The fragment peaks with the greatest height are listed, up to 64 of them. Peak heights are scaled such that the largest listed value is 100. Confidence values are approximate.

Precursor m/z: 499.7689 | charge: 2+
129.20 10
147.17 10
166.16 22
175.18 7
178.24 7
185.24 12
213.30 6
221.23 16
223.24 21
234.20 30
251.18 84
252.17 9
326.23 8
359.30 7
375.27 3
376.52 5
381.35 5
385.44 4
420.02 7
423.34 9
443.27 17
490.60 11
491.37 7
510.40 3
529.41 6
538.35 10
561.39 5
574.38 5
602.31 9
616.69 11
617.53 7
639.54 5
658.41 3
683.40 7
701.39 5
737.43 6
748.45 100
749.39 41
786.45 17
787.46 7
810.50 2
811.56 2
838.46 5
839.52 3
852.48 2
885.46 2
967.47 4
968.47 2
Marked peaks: 147.17 y1 | 423.34 y3 | 538.35 y4 | 326.23 y5²⁺ | 748.45 y6 | 885.46 y7 | 251.18 b2 | 852.48 b7 | 129.20 y1-H2O | 234.20 b2-NH3 | 223.24 a2 | 443.27 y7²⁺ or b4-H2O | 490.60 precursor-H2O²⁺ | 749.39 y6 M+1
Candidate sequences: {"LHPIDFEK": "confident"}
PTMs: none
Molecular formula: C47H71N11O13
Precursor mass error: -0.0 ppm
Backbone bonds with an ion: 6 of 7
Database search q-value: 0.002
Observed mass: 997.523 Da
Order not shown by the fragments: F6-E7

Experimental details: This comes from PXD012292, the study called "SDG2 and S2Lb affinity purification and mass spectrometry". Sample source (organism): Arabidopsis thaliana. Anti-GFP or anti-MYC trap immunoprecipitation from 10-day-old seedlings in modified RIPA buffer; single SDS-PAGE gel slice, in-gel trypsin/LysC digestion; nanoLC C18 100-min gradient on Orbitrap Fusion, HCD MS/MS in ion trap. Experimental condition: material: seedlings; time: 10 days old. Peptides were generated by digestion with trypsin. Spectra were acquired on Orbitrap Fusion. Fragment masses are of low resolution, good to about 0.5 m/z.